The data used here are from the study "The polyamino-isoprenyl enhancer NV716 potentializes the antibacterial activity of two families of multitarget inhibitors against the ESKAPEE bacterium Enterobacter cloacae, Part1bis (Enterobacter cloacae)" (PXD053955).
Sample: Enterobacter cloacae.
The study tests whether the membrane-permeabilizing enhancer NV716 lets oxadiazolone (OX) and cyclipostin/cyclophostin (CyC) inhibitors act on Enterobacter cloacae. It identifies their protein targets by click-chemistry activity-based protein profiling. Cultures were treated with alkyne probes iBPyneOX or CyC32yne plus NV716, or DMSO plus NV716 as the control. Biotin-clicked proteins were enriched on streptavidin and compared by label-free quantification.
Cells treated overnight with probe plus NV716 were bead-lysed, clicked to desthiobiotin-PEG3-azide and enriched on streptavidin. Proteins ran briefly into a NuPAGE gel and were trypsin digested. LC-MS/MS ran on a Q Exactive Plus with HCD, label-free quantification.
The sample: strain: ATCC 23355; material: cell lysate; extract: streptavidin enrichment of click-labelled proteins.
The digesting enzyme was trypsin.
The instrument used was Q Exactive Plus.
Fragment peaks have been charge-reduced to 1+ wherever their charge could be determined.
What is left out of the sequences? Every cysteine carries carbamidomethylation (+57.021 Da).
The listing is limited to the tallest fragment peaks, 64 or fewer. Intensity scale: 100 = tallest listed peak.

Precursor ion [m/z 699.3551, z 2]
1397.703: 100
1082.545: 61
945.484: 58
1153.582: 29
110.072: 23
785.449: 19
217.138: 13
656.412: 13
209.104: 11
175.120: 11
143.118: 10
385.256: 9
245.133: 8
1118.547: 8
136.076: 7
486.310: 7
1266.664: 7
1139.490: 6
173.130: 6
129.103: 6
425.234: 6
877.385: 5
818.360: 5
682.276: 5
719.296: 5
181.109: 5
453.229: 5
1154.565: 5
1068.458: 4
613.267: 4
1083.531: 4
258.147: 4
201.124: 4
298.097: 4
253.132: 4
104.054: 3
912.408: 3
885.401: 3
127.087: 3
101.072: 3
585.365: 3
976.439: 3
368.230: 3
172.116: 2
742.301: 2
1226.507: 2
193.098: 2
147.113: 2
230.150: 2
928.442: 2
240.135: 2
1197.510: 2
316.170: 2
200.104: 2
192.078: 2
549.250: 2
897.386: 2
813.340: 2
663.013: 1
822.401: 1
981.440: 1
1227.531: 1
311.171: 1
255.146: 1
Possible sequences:
1. MLAHCEAVTPIR	near certain
Chemical formula: C59H100N18O17S2; Theoretical neutral mass: 1396.6955 Da; Mass error: +0.1 ppm; Share of listed intensity explained: 77%; Cleavages seen: 10 of 11; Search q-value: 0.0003; Observed mass: 1396.696 Da; Order taken from the database: P10-I11
Labelled peaks:
1397.703: 100 "prec"
1082.545: 61 "y9"
945.484: 58 "y8"
1153.582: 29 "y10"
110.072: 23 "immonium H"
785.449: 19 "y7"
217.138: 13 "a2"
656.412: 13 "y6"
209.104: 11 "internal AH"
175.120: 11 "y1"
143.118: 10 "unknown"
385.256: 9 "y3"
245.133: 8 "b2"
1118.547: 8 "unknown"
136.076: 7 "unknown"
486.310: 7 "y4"
1266.664: 7 "y11"
1139.490: 6 "unknown"
173.130: 6 "internal VT-CO"
129.103: 6 "unknown"
425.234: 6 "a4"
877.385: 5 "unknown"
818.360: 5 "unknown"
682.276: 5 "unknown"
719.296: 5 "unknown"
181.109: 5 "internal AH-CO"
453.229: 5 "b4"
1154.565: 5 "unknown"
1068.458: 4 "unknown"
613.267: 4 "b5"
1083.531: 4 "unknown"
258.147: 4 "unknown"
201.124: 4 "internal VT"
298.097: 4 "internal HC"
253.132: 4 "unknown"
104.054: 3 "immonium M"
912.408: 3 "b8"
885.401: 3 "unknown"
127.087: 3 "unknown"
101.072: 3 "unknown"
585.365: 3 "unknown"
976.439: 3 "unknown"
368.230: 3 "y3-NH3"
172.116: 2 "unknown"
742.301: 2 "b6"
1226.507: 2 "unknown"
193.098: 2 "unknown"
147.113: 2 "unknown"
230.150: 2 "unknown"
928.442: 2 "unknown"
240.135: 2 "unknown"
1197.510: 2 "unknown"
316.170: 2 "b3"
200.104: 2 "unknown"
192.078: 2 "unknown"
549.250: 2 "unknown"
897.386: 2 "unknown"
813.340: 2 "b7"
663.013: 1 "unknown"
822.401: 1 "unknown"
981.440: 1 "unknown"
1227.531: 1 "unknown"
311.171: 1 "unknown"
255.146: 1 "unknown"